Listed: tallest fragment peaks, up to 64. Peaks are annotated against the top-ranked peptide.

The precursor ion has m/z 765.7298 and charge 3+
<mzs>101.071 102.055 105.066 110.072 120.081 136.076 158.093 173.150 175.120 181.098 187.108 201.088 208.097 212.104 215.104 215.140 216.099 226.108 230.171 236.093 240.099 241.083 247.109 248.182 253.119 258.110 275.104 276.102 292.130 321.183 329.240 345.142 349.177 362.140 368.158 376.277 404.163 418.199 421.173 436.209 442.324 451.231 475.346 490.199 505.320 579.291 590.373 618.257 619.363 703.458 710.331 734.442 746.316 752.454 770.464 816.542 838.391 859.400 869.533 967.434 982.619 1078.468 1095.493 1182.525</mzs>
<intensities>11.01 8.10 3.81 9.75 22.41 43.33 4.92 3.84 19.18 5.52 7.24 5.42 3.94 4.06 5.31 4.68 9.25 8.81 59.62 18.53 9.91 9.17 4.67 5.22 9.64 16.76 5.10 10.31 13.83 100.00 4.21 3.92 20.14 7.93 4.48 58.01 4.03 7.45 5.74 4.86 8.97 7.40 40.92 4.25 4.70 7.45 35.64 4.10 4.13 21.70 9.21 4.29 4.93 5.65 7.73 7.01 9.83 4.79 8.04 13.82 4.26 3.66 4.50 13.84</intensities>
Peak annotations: 376.277 y1 +K(+229.16); 475.346 y2 +V; 590.373 y3 +D; 703.458 y4 +L; 816.542 y5 +L; 215.104 b2 +DV; 362.140 b3 +M(+15.99); 490.199 b4 +Q; 618.257 b5 +Q; 746.316 b6 +Q; 859.400 b7 +L; 187.108 a2; 404.163 internal M(+15.99)QQ; 421.173 internal EYQ; 101.071 imm. Q; 102.055 imm. E; 136.076 imm. Y; 230.171 cleaved tag
Candidates, best first:
1. DVM(+15.99)QQQLAEYQELLDVK(+229.16)	firm, 99%
Elemental formula: C97[13C]4H164N23[15N]O34S
Error: +0.4 ppm
Matched intensity: 41%
Bond coverage: 11 of 16
From protein: Lamin-B2 (LMNB2, Q03252)
Organism: Homo sapiens
Precursor neutral mass: 2294.168 Da
Order not shown by the fragments: D1-V2, A8-E12

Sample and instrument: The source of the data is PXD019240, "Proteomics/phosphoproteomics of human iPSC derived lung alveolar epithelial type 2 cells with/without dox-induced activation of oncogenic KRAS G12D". Sampled organism(s): Homo sapiens. The enzyme used for digestion was trypsin. The peptides were measured on Q Exactive HF-X. Fragment m/z values are singly charged equivalents where a charge could be assigned, and as recorded otherwise.